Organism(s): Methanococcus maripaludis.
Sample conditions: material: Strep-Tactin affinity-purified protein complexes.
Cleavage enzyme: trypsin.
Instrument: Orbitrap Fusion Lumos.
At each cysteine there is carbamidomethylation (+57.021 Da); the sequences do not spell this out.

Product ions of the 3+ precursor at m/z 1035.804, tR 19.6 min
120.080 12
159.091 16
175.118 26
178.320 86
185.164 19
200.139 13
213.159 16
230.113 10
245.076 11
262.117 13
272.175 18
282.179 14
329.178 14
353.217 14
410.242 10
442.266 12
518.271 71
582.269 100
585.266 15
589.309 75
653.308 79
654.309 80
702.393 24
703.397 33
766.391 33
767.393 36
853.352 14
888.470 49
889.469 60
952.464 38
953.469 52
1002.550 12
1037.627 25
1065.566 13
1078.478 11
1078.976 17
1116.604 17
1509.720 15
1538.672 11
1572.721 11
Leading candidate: VLSAAQCEM[+15.9949]SGGQSIDEFNIWIAPYM[+15.9949]R
Estimated confidence: 0.45
Not ruled out: VLSAAQCEM[+15.9949]SGGQSIDEFNIWLAPYM[+15.9949]R [0.45]
Interpreted peaks (best match): 175.118 y1 +R | 582.269 y4 +PYM[+15.9949] | 653.308 y5 +A | 766.391 y6 +I | 952.464 y7 +W | 1065.566 y8 +I | 213.159 b2 +VL | 442.266 b5 +SAA | 518.271 y4-CH4SO | 589.309 y5-CH4SO | 702.393 y6-CH4SO | 888.470 y7-CH4SO | 282.179 b3-H2O | 353.217 b4-H2O | 185.164 a2 | 230.113 SAA internal | 120.080 F immonium | 159.091 W immonium